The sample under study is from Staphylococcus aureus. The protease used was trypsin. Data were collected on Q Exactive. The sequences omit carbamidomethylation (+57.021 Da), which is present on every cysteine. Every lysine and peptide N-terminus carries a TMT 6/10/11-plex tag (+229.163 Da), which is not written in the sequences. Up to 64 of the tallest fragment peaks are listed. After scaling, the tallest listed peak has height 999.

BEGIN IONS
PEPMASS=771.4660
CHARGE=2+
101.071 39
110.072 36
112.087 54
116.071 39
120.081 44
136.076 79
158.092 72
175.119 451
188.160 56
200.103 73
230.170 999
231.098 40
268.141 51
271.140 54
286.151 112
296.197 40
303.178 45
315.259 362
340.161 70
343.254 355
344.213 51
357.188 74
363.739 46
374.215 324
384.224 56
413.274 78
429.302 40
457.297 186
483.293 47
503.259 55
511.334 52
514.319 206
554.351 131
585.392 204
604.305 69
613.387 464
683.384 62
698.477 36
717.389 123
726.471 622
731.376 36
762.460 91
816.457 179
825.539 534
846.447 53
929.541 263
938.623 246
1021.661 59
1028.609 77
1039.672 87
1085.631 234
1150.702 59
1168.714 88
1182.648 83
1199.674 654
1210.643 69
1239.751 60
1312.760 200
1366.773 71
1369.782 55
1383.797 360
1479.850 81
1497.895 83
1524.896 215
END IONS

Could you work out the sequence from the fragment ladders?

Since the precursor at m/z 771.4660 has charge 2+, its neutral mass is 1540.917 Da.

Reading the y ions from the C-terminus, with water plus a proton (19.018) as the start:
y1 175.119: +156.101 = R
y2 303.178: +128.059 = Q
y3 374.215: +71.037 = A
y4 503.259: +129.044 = E
y5 604.305: +101.046 = T
y6 717.389: +113.084 = L/I
y7 816.457: +99.068 = V
y8 929.541: +113.084 = L/I
y9 1028.609: +99.068 = V
y10 1085.631: +57.022 = G
y11 1199.674: +114.043 = N
Remaining mass between the last y ion and MH+: 342.25 = L/I with the terminal +229.16

b ions: N-terminus first, starting mass one proton (1.007):
b1 343.254: +342.247 = L/I with the terminal +229.16
b2 457.297: +114.043 = N
b3 514.319: +57.022 = G
b4 613.387: +99.068 = V
b5 726.471: +113.084 = L/I
b6 825.539: +99.068 = V
b7 938.623: +113.084 = L/I
b8 1039.672: +101.049 = T
b9 1168.714: +129.042 = E
b10 1239.751: +71.037 = A
Subtracting water and the last b ion from MH+: 284.16 = a gap that may be Q + R (this step gives no order)

The sequence assigned to this spectrum is INGVIVLTEAQR, and its computed mass is 1540.914 Da. The mass differences alone cannot distinguish L from I.

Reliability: 99%
Ions assigned: 101.071 (imm Q), 112.087 (imm R-NH3), 158.092 (y1-NH3+), 175.119 (y1+), 200.103 (int AQ), 230.170 (intact tag), 231.098 (int TE), 271.140 (int NGV), 286.151 (y2-NH3+), 303.178 (y2+), 315.259 (a1+), 343.254 (b1+), 357.188 (y3-NH3+), 374.215 (y3+), 384.224 (int NGVI), 429.302 (a2+), 457.297 (b2+), 503.259 (y4+), 514.319 (b3+), 585.392 (a4+), 604.305 (y5+), 613.387 (b4+), 698.477 (a5+), 717.389 (y6+), 726.471 (b5+), 762.460 (precursor-H2O++), 816.457 (y7+), 825.539 (b6+), 929.541 (y8+), 938.623 (b7+), 1021.661 (b8-H2O+), 1028.609 (y9+), 1039.672 (b8+), 1085.631 (y10+), 1150.702 (b9-H2O+), 1168.714 (b9+), 1182.648 (y11-NH3+), 1199.674 (y11+), 1239.751 (b10+)